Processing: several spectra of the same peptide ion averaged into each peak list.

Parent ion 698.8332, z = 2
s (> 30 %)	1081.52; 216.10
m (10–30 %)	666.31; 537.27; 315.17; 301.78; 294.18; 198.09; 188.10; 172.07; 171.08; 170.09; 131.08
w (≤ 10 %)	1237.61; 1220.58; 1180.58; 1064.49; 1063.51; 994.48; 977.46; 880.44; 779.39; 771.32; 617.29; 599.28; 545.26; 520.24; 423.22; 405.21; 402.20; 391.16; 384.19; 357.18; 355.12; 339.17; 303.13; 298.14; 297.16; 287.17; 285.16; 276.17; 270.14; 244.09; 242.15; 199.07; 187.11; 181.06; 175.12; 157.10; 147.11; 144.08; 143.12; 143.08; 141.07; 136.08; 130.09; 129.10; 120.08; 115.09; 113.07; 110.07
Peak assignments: y1 (147.11), y2 (294.18), y3 (423.22), y4 (537.27), y5 (666.31), y6 (779.39), y7 (880.44), y8 (994.48), y9 (1081.52), y10 (1180.58), y11 (1237.61), y1-H2O (129.10), y1-NH3 (130.09), y2-H2O (276.17), y3-H2O (405.21), y4-NH3 (520.24), y8-NH3 (977.46), y9-H2O (1063.51), y9-NH3 (1064.49), y11-NH3 (1220.58), b2-H2O (199.07), b3-H2O (298.14), int. SNT (303.13), int. LEN-H2O (339.17), int. LEN (357.18), int. NEF (391.16), int. VSNT (402.20), imm(F) (120.08)
Top hit: (cm)-TGVSNTLENEFK
Posterior probability: 99%
PTMs: carboxymethylation on the N-terminus
Theoretical neutral mass: 1395.6518 Da
Matched intensity: 39%
Backbone bonds with an ion: 11 of 11
Protein's organism: Escherichia coli

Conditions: Organism(s): Escherichia coli. MS2 fragmentation method: HCD.